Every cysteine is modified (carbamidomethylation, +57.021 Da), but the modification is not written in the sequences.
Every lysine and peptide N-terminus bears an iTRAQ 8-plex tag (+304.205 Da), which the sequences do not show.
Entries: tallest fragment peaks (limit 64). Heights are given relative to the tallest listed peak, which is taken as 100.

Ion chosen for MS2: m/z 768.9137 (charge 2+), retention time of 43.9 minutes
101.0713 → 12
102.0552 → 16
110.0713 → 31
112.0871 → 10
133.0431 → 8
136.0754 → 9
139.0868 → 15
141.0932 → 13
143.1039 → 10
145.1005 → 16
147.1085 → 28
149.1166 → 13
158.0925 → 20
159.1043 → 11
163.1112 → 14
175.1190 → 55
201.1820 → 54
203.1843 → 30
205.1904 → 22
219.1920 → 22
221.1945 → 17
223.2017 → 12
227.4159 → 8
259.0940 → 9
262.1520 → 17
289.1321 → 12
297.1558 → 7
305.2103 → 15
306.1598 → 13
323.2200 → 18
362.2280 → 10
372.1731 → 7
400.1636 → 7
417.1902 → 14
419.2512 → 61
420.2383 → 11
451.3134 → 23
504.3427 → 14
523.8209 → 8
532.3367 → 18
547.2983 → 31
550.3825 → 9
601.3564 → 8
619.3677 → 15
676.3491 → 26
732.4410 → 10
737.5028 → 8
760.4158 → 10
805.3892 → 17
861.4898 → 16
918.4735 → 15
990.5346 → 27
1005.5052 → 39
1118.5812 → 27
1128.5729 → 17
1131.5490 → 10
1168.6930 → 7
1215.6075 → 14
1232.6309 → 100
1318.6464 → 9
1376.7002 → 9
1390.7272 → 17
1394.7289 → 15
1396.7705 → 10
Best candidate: NLSLEELQMR, 99%
PTMs: only the fixed ones | Theoretical neutral mass: 1535.8284 Da | Error: -10.1 ppm | Share of listed intensity explained: 43% | Bond coverage: 8 of 9 | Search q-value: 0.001 | Measured neutral mass: 1535.813 Da
Annotated peaks: 175.12: y1 +R, 306.16: y2 +M, 547.30: y4 +LQ, 676.35: y5 +E, 805.39: y6 +E, 918.47: y7 +L, 1005.51: y8 +S, 1118.58: y9 +L, 419.25: b1 +N, 532.34: b2 +L, 619.37: b3 +S, 732.44: b4 +L, 861.49: b5 +E, 990.53: b6 +E, 158.09: y1-NH3, 289.13: y2-NH3, 417.19: y3-NH3, 601.36: b3-H2O, 504.34: a2, 760.42: precursor-NH3++, 372.17: LEE internal, 101.07: immonium Q, 102.06: immonium E, 112.09: immonium R-NH3, 305.21: intact tag

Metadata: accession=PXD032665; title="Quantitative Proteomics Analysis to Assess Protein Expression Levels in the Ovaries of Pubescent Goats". The sample analysed here came from Capra hircus. Conditions of this sample: strain: Anhui white goat; material: ovary; itraq mix: prepubertal and pubertal ovaries. The peptides come from proteins digested with trypsin. The measurements were made on Q Exactive HF.